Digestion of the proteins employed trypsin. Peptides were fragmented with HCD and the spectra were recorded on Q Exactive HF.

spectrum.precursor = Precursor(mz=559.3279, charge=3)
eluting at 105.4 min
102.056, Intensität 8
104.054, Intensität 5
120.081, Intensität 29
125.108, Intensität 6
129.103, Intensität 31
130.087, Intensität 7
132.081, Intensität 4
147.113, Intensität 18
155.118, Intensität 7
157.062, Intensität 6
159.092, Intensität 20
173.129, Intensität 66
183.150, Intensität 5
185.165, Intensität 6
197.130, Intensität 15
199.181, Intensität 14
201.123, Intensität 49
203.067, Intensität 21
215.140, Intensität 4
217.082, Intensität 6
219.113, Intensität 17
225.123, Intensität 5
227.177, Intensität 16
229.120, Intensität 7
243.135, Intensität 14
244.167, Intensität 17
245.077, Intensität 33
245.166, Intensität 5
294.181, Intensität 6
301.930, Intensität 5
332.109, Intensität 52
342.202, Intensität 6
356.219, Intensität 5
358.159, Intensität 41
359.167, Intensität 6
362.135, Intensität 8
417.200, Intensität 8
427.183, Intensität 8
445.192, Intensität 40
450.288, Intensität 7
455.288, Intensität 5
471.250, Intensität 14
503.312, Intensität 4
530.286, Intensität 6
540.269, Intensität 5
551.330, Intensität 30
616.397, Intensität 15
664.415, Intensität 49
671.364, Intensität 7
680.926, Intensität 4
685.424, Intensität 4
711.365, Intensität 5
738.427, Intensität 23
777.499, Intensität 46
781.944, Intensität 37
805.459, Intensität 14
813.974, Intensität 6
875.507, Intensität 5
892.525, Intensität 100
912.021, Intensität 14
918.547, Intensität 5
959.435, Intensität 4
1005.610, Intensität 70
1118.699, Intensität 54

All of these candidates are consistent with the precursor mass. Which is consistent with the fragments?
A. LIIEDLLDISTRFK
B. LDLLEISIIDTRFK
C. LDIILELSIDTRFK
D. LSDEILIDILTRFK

D, i.e. LSDEILIDILTRFK. Matches (b and y ions) = 6 for A, 9 for B, 8 for C and 16 for D.

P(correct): 0.99
Annotated peaks:
y7: 892.525
y8: 1005.610
a2: 173.129
y9: 1118.699
SDE internal: 332.109
b2: 201.123
y5: 664.415
y6: 777.499
DEI internal: 358.159
b4: 445.192
y13^2+: 781.944
DE internal: 245.077
y1-18: 129.103
y4: 551.330
F immonium: 120.081
y12^2+: 738.427
SD internal: 203.067
y1: 147.113
IL internal: 227.177
y10^2+: 616.397
LT-18 internal: 197.130
EI internal: 243.135
IL-28 internal: 199.181
E immonium: 102.056
b4-18: 427.183
a4: 417.200
y3: 450.288
y1-17: 130.087
b6: 671.364
ID internal: 229.120
y2: 294.181
LID internal: 342.202
DE-28 internal: 217.082
b5-18: 540.269
EIL internal: 356.219
ILID internal: 455.288
EI-18 internal: 225.123
y7-17: 875.507
LT internal: 215.140
y8^2+: 503.312